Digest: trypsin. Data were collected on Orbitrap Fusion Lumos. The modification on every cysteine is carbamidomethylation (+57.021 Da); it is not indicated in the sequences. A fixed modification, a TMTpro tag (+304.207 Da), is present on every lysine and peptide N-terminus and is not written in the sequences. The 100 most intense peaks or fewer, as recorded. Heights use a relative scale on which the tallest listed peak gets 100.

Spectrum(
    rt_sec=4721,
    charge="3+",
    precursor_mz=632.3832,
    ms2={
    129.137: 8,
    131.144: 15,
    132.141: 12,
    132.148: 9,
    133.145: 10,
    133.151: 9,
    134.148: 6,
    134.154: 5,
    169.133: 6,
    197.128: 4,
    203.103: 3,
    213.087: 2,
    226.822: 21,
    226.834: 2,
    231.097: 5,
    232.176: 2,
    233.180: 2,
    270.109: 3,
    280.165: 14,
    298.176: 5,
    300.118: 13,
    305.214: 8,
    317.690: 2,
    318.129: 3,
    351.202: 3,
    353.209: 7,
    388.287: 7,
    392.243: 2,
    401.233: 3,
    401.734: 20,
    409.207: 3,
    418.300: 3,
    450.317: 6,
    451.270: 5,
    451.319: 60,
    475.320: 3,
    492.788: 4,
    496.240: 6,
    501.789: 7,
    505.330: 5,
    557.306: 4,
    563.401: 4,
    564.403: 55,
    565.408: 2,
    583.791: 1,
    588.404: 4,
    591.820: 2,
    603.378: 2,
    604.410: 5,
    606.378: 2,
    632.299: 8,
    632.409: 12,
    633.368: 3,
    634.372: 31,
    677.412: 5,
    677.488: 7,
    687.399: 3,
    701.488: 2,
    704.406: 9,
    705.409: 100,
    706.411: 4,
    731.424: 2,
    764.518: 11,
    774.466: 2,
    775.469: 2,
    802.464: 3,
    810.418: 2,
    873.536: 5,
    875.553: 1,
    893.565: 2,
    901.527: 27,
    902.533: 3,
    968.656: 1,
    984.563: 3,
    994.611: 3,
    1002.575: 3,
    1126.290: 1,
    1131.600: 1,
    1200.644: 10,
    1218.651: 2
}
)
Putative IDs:
1) SLEAPVTESLLK (prob. 99%)
Calculated mass: 1894.1272 Da
Error: +0.3 ppm
Explained intensity: 74%
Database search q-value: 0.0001
Residues whose order the peaks leave open: none
Marked peaks:
129.137	reporter ion
131.144	reporter ion
132.141	reporter ion
132.148	reporter ion
133.145	reporter ion
133.151	reporter ion
134.148	reporter ion
134.154	reporter ion
169.133	PV-28 internal
197.128	PV internal
203.103	TE-28 internal
213.087	TE-18 internal
231.097	TE internal
280.165	PVT-18 internal
298.176	PVT internal
300.118	TES-18 internal
305.214	tag ion
318.129	TES internal
392.243	b1
451.319	y1
505.330	b2
564.403	y2
565.408	y2 iso1
606.378	a3
634.372	b3
677.412	a4
677.488	y3
687.399	b4-18
705.409	b4
706.411	b4 iso1
764.518	y4
774.466	a5
775.469	a5 iso1
802.464	b5
873.536	a6
875.553	y5-18
893.565	y5
901.527	b6
902.533	b6 iso1
984.563	b7-18
994.611	y6
1002.575	b7
1200.644	b9-18
1218.651	b9